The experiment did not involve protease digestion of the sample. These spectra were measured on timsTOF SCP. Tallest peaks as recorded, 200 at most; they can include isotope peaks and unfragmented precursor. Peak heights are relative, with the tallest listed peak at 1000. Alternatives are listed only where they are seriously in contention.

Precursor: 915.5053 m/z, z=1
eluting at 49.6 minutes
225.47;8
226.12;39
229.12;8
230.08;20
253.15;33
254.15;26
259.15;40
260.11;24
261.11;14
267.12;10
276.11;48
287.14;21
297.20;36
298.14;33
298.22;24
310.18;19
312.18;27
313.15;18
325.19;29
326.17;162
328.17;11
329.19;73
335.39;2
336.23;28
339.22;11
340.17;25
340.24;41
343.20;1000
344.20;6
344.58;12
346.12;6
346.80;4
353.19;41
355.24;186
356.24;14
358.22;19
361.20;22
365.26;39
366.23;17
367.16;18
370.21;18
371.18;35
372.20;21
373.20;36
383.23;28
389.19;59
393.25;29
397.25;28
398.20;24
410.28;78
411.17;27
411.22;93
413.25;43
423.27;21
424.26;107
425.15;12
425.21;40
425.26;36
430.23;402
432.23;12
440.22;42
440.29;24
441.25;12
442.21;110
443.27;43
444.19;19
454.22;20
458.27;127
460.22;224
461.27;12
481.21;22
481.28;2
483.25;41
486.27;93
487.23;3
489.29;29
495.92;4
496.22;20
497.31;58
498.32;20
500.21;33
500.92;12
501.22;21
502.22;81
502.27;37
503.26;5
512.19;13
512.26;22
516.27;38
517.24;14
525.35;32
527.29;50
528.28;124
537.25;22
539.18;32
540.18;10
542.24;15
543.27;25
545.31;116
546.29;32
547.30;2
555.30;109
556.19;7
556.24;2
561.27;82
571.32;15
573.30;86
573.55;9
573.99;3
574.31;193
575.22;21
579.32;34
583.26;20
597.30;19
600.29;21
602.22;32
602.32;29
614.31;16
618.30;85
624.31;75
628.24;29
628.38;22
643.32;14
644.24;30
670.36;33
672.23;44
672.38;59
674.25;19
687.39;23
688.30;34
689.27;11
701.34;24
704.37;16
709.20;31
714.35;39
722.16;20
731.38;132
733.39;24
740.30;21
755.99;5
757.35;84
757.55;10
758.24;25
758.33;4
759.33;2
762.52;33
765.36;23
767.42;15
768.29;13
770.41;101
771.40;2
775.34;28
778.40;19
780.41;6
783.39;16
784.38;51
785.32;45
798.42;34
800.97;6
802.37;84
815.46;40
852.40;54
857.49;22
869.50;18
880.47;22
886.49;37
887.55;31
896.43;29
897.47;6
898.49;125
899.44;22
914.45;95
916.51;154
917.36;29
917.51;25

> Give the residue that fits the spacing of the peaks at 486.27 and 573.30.
Gap 87.03: serine (S), residue mass 87.03.

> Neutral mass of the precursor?
A neutral mass of 914.498 Da follows from (m/z − 1.00728) × 1.

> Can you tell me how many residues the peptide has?
A total of 9 residues.

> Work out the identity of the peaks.
343.20 [y3+ +PQV] | 430.23 [y4+ +S] | 561.27 [y5+ +M] | 618.30 [y6+ +G] | 731.38 [y7+ +I] | 298.22 [b3+ +ALI] | 355.24 [b4+ +G] | 486.27 [b5+ +M] | 573.30 [b6+ +S] | 670.36 [b7+ +P] | 798.42 [b8+ +Q] | 325.19 [y3-H2O+] | 543.27 [y5-H2O+] | 600.29 [y6-H2O+] | 714.35 [y7-NH3+] | 555.30 [b6-H2O+] | 780.41 [b8-H2O+] | 458.27 [a5+] | 545.31 [a6+] | 897.47 [parent-H2O+] | 898.49 [parent-NH3+] | 276.11 [internal-GMS] | 313.15 [internal-SPQ] | 389.19 [internal-IGMS] | 444.19 [internal-MSPQ] | 344.20 [y3+ isotope] | 356.24 [b4+ isotope]

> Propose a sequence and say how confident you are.
ALIGMSPQV (firm, 99%)

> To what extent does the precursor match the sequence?
Theory gives m/z 915.4968; the error is then +9.3 ppm.

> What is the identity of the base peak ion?
The peak at m/z 343.20 belongs to y3+, i.e. the last 3 residues (PQV), charge 1+.